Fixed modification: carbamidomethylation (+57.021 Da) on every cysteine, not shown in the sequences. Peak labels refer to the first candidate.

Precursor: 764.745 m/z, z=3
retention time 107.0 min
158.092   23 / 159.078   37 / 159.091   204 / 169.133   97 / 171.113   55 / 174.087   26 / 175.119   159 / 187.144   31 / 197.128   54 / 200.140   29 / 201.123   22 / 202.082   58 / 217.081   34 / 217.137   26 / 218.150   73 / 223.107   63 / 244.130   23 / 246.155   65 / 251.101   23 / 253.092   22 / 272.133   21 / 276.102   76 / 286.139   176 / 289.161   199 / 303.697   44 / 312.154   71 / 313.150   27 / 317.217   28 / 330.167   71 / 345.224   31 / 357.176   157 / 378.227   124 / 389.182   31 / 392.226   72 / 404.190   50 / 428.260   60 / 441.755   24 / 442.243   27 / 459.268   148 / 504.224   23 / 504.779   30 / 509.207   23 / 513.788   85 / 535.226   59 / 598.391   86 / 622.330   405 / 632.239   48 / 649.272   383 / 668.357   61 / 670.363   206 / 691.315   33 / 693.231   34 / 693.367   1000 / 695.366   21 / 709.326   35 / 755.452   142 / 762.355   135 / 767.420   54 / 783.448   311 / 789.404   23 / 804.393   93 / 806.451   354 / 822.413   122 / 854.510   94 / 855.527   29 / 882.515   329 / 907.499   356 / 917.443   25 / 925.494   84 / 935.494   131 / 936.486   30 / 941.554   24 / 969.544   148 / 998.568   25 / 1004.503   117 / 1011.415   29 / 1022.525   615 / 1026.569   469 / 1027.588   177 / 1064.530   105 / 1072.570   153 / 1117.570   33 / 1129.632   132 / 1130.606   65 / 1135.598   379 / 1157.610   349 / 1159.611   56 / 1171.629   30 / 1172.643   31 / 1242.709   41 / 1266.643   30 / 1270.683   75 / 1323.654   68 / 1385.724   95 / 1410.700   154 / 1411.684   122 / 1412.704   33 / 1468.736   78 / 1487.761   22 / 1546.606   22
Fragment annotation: 175.119 y1+, 246.155 y2+, 345.224 y3+, 459.268 y4+, 622.330 y5+, 693.367 y6+, 806.451 y7+, 907.499 y8+, 1022.525 y9+, 1135.598 y10+, 1266.643 y11+, 1410.700 y13+, 159.078 b2+, 428.260 b4+, 670.363 b6+, 783.448 b7+, 392.226 b7++, 882.515 b8+, 441.755 b8++, 969.544 b9+, 1026.569 b10+, 513.788 b10++, 1157.610 b11+, 1270.683 b12+, 1385.724 b13+, 158.092 y1-NH3+, 442.243 y4-NH3+, 504.779 b10-H2O++, 755.452 a7+, 941.554 a9+, 998.568 a10+, 171.113 int VA, 217.081 int DT, 244.130 int VSG, 276.102 int SGM, 312.154 int LDT-H2O, 330.167 int LDT, 389.182 int SGML
Rank 1: SALRQNIVSGMLDTIAYNVAR
Chance of being right: 0.99
Modifications: none; Formula: C98H166N30O31S; Theoretical neutral mass: 2291.2056 Da; Share of listed intensity explained: 59%; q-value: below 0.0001; From protein: Phenylalanine--tRNA ligase beta subunit (pheT, Q8CWX2); Neutral mass: 2291.213 Da
Probable co-eluting peptide: AANDHLSILEAWSYNDTPYLHDDGDNMINMDNR (5+, m/z 764.94): 289.161 y2+, 404.190 y3+, 509.207 b5+, 535.226 y4+, 649.272 y5+, 709.326 b7+, 762.355 y6+, 822.413 b8+, 935.494 b9+, 1064.530 b10+, 1546.606 y13+

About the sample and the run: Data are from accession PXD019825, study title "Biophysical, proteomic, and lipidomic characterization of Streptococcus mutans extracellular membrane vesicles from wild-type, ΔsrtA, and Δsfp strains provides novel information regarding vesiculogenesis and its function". The biological source of the sample is Streptococcus mutans serotype C. Sample conditions: material: cytoplasmic membrane; medium: Terleckyj defined medium; genotype: sfp deletion. Proteolytic enzyme: trypsin. MS instrument: Q Exactive HF.